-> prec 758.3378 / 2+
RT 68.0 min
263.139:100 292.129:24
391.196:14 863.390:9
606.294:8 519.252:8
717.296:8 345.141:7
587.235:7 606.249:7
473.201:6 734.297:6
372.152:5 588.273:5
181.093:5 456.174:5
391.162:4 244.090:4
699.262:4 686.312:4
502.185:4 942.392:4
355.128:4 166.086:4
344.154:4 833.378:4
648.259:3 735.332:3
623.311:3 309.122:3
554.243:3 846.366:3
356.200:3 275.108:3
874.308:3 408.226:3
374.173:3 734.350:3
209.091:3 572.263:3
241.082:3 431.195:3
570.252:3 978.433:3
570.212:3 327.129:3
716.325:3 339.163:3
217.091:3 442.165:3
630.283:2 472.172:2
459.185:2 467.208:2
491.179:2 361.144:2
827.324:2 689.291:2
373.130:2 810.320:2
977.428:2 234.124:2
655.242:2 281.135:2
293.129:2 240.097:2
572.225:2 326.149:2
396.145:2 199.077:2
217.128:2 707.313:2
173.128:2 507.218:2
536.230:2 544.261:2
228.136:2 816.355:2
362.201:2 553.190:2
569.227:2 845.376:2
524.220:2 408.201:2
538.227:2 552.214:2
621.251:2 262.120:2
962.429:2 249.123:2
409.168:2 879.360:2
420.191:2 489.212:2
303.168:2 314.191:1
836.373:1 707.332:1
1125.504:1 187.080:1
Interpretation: YQVQSQENFEPF - 99%
Matched intensity: 54%
Bond coverage: 9 of 11
Protein: Fatty acid-binding protein, liver (Fabp1, P02692)
Location: 7-18
Termini: one end was not made by the enzyme
Fragment assignments:
166.086 → y1
263.139 → y2
1125.504 → y9
292.129 → b2
391.196 → b3
519.252 → b4
606.294 → b5
734.350 → b6
863.390 → b7
977.428 → b8
275.108 → b2-NH3
374.173 → b3-NH3
588.273 → b5-H2O
716.325 → b6-H2O
845.376 → b7-H2O
846.366 → b7-NH3
228.136 → QV internal
234.124 → NF-CO internal
262.120 → NF internal
326.149 → QSQ-H2O internal
327.129 → SQE-H2O internal
344.154 → QSQ internal
345.141 → SQE internal
372.152 → QEN internal
391.162 → ENF internal
459.185 → SQEN internal
473.201 → QSQE internal

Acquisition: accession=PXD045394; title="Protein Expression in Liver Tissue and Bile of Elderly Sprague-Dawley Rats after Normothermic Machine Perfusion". The sample derives from Rattus norvegicus. Sample conditions: strain: Sprague-Dawley; material: liver tissue. Protease for the digest: trypsin. What were the spectra measured on? impact II.